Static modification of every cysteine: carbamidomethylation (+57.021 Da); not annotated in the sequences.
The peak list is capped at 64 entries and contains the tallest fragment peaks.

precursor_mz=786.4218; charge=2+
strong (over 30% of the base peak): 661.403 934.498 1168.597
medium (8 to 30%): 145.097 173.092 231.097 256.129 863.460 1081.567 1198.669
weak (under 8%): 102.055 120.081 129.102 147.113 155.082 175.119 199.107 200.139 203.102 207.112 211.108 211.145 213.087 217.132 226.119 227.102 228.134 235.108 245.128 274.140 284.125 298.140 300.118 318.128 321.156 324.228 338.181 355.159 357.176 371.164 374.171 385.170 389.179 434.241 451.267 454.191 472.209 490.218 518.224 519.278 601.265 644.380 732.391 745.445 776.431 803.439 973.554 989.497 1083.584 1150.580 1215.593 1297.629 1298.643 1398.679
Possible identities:
  FPEPQEVVEELKK | 90%
Modified residues: none
Molecular formula: C72H114N16O23
Monoisotopic mass: 1570.8243 Da
Cleavages seen: 6 of 12
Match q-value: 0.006
Measured neutral mass: 1570.829 Da
What each peak is: immonium E at 102.055, immonium F at 120.081, y1-H2O at 129.102, y1 at 147.113, a2 at 217.132, b2 at 245.128, b3 at 374.171, y6 at 745.445, y8 at 973.554, y10 at 1198.669, b11 at 1297.629

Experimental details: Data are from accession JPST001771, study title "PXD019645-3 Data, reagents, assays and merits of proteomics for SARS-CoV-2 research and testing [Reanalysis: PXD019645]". Experimental condition: material: cells. Digestion enzyme: trypsin. Instrument = Orbitrap Fusion Lumos.